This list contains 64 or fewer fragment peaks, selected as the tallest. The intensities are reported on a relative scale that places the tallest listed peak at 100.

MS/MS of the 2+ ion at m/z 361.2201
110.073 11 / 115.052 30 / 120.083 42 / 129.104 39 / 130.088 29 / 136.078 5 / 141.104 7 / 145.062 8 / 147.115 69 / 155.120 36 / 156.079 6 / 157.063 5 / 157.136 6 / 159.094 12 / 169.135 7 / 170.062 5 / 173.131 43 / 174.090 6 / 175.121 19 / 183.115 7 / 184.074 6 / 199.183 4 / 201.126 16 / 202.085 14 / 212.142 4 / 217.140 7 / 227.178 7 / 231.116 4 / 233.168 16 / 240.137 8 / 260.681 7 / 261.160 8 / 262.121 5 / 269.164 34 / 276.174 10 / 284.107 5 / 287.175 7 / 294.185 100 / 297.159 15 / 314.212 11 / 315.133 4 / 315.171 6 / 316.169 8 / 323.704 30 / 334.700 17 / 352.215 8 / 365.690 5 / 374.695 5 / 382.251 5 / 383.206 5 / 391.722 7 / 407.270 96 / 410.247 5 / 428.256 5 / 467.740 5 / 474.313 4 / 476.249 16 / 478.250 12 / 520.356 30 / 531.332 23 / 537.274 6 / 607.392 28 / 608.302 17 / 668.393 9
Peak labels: y1 +K 147.115, y2 +F 294.185, y3 +I 407.270, y4 +I 520.356, y4²⁺ 260.681, y5 +S 607.392, b2 +GG 115.052, b3 +S 202.085, b4 +I 315.171, b5 +I 428.256, y1-H2O 129.104, y1-NH3 130.088, y2-H2O 276.174, y6-H2O²⁺ 323.704, b3-H2O 184.074, b4-H2O 297.159, b5-H2O 410.247, a3 174.090, a4 287.175, prec-H2O²⁺ 352.215, internal GS 145.062, internal SI-CO 173.131, internal SI-H2O 183.115, internal II-CO 199.183, internal SI 201.126, internal II 227.178, internal SII 314.212, immonium F 120.083
Best candidate: GGSIIFK 0.99
Elemental formula: C34H56N8O9 | Calculated mass: 720.4170 Da | Explained intensity: 65% | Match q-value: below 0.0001 | Measured neutral mass: 720.426 Da | Residues the ladder does not order: none

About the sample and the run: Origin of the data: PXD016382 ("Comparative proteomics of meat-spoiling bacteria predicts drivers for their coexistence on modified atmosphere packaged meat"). Recorded for this sample: material: bacterial cells; medium: meat simulation medium; time: exponential growth phase. Digestion: trypsin. The spectra come from Q Exactive HF-X, and fragmentation was by HCD.